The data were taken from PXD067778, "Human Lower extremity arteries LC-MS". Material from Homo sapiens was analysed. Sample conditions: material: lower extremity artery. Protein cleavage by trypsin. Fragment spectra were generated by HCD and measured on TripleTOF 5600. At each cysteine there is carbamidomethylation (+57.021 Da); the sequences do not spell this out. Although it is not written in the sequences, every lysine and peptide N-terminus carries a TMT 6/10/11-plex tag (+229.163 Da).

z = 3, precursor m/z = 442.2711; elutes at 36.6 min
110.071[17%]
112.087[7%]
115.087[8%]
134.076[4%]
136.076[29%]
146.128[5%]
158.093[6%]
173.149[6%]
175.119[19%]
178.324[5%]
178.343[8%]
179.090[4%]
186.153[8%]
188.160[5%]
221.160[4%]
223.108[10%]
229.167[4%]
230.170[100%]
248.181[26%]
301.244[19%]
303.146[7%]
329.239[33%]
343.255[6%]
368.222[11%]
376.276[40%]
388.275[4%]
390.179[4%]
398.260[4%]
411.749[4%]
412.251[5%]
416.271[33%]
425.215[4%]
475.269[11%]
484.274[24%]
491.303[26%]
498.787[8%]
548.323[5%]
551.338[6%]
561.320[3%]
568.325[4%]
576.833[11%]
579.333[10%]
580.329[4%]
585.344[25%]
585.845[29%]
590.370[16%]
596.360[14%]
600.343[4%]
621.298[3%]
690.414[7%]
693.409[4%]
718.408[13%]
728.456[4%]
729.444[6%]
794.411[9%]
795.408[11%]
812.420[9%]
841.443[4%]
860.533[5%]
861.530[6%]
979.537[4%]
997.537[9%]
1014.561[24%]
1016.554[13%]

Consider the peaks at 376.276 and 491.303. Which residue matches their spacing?
Subtraction gives 115.027, which matches the residue mass of aspartate (D) (115.027).

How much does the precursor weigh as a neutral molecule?
A neutral mass of 1323.791 Da follows from (m/z − 1.00728) × 3.

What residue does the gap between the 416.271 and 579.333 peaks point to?
It works out to 163.062, which fits tyrosine (Y) (residue mass 163.063).

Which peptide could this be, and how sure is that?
{"VSYRVDK": "99%"}

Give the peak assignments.
y1+ = 376.276 | y2+ = 491.303 | y3+ = 590.370 | y6++ = 498.787 | b1+ = 329.239 | b2+ = 416.271 | b3+ = 579.333 | b4++ = 368.222 | b6++ = 475.269 | y4-H2O+ = 728.456 | y4-NH3+ = 729.444 | y6-NH3+ = 979.537 | b2-H2O+ = 398.260 | b3-H2O+ = 561.320 | b4-NH3+ = 718.408 | a1+ = 301.244 | a2+ = 388.275 | a3+ = 551.338 | Imm-R-NH3 = 112.087 | Imm-Y = 136.076 | intact tag = 230.170

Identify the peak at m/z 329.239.
The peak at m/z 329.239 comes from b1+, that is, the first residue (V), charge 1+.

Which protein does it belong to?
Titin (TTN, Q8WZ42), residues 13706 to 13712.